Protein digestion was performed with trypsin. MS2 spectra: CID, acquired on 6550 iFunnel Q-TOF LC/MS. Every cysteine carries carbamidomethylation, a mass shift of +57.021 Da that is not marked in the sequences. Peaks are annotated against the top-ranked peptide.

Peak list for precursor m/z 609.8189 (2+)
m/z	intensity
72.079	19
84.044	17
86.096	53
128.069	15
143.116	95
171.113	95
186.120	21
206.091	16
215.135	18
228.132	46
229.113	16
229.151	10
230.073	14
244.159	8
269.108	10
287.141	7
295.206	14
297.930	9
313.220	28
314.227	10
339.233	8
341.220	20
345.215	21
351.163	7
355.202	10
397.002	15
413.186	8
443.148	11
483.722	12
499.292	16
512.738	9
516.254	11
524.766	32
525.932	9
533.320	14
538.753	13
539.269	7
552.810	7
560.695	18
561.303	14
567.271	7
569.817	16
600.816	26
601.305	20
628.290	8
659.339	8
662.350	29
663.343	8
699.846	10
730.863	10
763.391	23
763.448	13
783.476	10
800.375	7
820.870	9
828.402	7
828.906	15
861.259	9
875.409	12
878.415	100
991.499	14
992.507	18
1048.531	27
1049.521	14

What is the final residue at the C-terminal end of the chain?
It is arginine (R).

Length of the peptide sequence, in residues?
Number of residues: 12.

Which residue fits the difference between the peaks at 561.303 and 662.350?
With a residue mass of 101.048, threonine (T) matches the gap of 101.047.

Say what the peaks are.
86.10: imm L/I, 143.12: a2, 171.11: b2, 228.13: b3, 341.22: b4, 516.25: y10-NH3++, 524.77: y10++, 561.30: y5, 600.82: prec-H2O++, 601.31: prec-NH3++, 662.35: y6, 763.39: y7, 878.42: y8, 991.50: y9, 1048.53: y10

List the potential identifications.
  GLGLDTTTDGLR, probability 0.99

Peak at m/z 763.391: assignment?
The signal at m/z 763.391 is annotated y7: the last 7 residues (TTTDGLR), charge 1+.

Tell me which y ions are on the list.
y5, y6, y7, y8, y9 and y10.

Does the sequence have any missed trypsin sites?
The peptide contains none.